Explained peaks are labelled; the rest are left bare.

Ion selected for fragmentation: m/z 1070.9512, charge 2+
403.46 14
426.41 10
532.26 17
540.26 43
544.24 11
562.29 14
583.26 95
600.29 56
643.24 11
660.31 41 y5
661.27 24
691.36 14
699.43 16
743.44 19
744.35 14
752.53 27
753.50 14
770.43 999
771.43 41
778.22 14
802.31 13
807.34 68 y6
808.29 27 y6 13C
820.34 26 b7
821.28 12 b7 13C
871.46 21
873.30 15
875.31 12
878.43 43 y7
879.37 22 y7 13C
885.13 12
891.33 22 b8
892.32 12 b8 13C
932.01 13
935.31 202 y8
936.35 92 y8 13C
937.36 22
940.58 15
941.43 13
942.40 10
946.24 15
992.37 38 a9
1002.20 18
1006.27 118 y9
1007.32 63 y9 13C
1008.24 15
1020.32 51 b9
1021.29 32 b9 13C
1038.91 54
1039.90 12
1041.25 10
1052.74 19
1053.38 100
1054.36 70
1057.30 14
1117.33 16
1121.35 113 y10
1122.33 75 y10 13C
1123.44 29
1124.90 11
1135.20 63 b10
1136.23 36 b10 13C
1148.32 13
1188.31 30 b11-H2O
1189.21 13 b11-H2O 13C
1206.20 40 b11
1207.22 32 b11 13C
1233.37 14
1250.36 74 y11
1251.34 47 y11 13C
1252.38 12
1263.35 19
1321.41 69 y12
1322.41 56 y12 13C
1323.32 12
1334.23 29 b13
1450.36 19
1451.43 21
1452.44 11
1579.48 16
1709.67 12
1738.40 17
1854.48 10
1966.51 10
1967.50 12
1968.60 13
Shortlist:
1) FIGDEEEAEDAGAM[+15.9949]QEDLR	99%
Mass error: -1.1 ppm
Matched intensity: 41%
Bonds covered: 8 of 18
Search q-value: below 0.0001
Taxon: Bemisia tabaci
Residues the ladder does not order: F1-E7, Q15-R19

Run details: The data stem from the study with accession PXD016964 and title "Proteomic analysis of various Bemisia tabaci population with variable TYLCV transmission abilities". Biological source: Bemisia tabaci. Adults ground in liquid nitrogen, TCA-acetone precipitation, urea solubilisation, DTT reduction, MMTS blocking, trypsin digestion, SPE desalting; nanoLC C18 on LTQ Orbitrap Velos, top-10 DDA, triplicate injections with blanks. Recorded for this sample: material: whole adult insects; medium: cotton seedlings. Enzyme used for proteolysis: trypsin. The spectra were recorded on LTQ Orbitrap Velos. Fragment tolerance: 0.5 m/z.